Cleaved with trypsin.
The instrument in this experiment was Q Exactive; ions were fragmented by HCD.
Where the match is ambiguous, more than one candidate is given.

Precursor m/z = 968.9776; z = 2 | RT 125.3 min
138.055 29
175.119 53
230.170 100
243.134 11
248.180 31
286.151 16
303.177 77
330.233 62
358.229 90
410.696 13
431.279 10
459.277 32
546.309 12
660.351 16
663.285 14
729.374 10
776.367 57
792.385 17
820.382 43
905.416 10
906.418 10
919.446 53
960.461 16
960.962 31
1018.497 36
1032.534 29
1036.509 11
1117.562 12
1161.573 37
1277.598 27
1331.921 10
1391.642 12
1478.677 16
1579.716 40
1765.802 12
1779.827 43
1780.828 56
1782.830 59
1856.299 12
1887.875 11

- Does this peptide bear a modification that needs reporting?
  Yes, the peptide carries a TMT 6/10/11-plex tag on the N-terminus, carbamidomethylation on C5 and carbamidomethylation on C10.

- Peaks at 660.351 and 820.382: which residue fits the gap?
  The distance between the peaks is 160.031, which fits the residue mass of cysteine (C) with carbamidomethylation, 160.031.

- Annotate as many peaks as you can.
  175.119 is y1 +R, 303.177 is y2 +Q, 663.285 is y5 +C[+57.0215]AE, 776.367 is y6 +I, 905.416 is y7 +E, 1018.497 is y8 +L, 1117.562 is y9 +V, 1277.598 is y10 +C[+57.0215], 1391.642 is y11 +N, 1478.677 is y12 +S, 1579.716 is y13 +T, 358.229 is b1 +[+229.1629]-Q, 459.277 is b2 +T, 546.309 is b3 +S, 660.351 is b4 +N, 820.382 is b5 +C[+57.0215], 919.446 is b6 +V, 1032.534 is b7 +L, 1161.573 is b8 +E, 286.151 is y2-NH3, 330.233 is a1, 431.279 is a2, 792.385 is a5, 960.461 is parent-NH3^2, 243.134 is int(LE), 230.170 is cleaved tag, 906.418 is y7 isotope, 960.962 is parent-NH3^2 isotope

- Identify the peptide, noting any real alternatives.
  [+229.1629]-QTSNC[+57.0215]VLEIC[+57.0215]AEQR [0.99]

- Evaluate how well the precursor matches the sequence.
  The calculated value is m/z 968.9745, and the resulting error is +3.2 ppm.